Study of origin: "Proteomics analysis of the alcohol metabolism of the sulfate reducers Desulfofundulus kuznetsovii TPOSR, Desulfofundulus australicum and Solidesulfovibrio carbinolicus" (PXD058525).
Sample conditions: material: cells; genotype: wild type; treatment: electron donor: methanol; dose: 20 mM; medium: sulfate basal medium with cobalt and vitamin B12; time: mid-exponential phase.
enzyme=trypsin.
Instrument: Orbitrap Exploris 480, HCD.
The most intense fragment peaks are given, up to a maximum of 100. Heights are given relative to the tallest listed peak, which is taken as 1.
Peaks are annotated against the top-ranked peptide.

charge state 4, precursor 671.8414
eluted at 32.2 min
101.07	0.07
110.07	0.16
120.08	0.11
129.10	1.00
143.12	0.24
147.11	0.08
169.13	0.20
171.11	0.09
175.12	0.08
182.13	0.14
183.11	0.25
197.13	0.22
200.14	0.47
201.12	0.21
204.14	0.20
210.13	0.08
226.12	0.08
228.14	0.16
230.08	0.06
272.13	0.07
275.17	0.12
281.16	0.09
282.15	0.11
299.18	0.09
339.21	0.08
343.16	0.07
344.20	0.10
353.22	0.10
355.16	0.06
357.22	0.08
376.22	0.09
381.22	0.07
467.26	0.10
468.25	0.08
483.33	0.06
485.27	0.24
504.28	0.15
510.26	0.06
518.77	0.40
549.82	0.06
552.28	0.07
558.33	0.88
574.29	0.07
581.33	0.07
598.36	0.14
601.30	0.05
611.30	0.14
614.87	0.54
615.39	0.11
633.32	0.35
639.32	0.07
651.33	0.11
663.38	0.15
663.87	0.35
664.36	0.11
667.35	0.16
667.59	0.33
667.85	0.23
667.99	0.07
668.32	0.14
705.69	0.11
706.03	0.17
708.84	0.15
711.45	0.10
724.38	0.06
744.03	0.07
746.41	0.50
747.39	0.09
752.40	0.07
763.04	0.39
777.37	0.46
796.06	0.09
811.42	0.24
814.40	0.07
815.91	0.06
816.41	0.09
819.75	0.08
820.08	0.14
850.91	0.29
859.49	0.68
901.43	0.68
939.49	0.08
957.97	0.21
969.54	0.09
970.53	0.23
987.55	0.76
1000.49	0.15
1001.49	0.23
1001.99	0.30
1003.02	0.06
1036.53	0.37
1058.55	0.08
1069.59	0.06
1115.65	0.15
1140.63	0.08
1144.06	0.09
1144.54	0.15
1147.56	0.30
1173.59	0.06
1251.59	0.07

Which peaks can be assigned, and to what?
175.12: y(1) +R
611.30: y(5)
724.38: y(6) +I
811.42: y(7) +S
1036.53: y(9) +PQ
518.77: y(9)^2
1173.59: y(10) +H
651.33: y(12)^2 +GA
708.84: y(13)^2 +D
777.37: y(14)^2 +H
850.91: y(15)^2 +F
901.43: y(16)^2 +T
601.30: y(16)^3
957.97: y(17)^2 +L
1001.49: y(18)^2 +S
667.99: y(18)^3
705.69: y(19)^3 +L
744.03: y(20)^3 +D
1144.06: y(21)^2 +G
763.04: y(21)^3
796.06: y(22)^3 +V
819.75: y(23)^3 +A
228.14: b(2) +QV
299.18: b(3) +A
510.26: y(9)-NH3^2
210.13: b(2)-H2O
281.16: b(3)-H2O
282.15: b(3)-NH3
381.22: b(4)-NH3
552.28: b(6)-H2O
752.40: b(8)-H2O
815.91: b(16)-H2O^2
816.41: b(16)-NH3^2
101.07: a(1)
200.14: a(2)
667.35: precursor-H2O^4
667.59: precursor-NH3^4
272.13: VGD internal
343.16: AVGD internal
110.07: imm(H)
120.08: imm(F)
668.32: y(18)^3 M+1
706.03: y(19)^3 M+1
820.08: y(23)^3 M+1
1001.99: y(18)^2 M+1

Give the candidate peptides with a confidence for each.
QVAVGDLSLTFHDGAHPQSIYAAMR
Match confidence: 99%
Likely interfering peptide: DLKQLLEQTAGK (2+, m/z 672.38): y(1) 147.11, y(2) 204.14, y(3) 275.17, b(3) 357.22, y(4) 376.22, b(4) 485.27, y(5) 504.28, b(5) 598.36, y(6) 633.32, b(6) 711.45, y(7) 746.41, y(8) 859.49, y(9) 987.55, b(9) 1069.59, y(10) 1115.65, b(10) 1140.63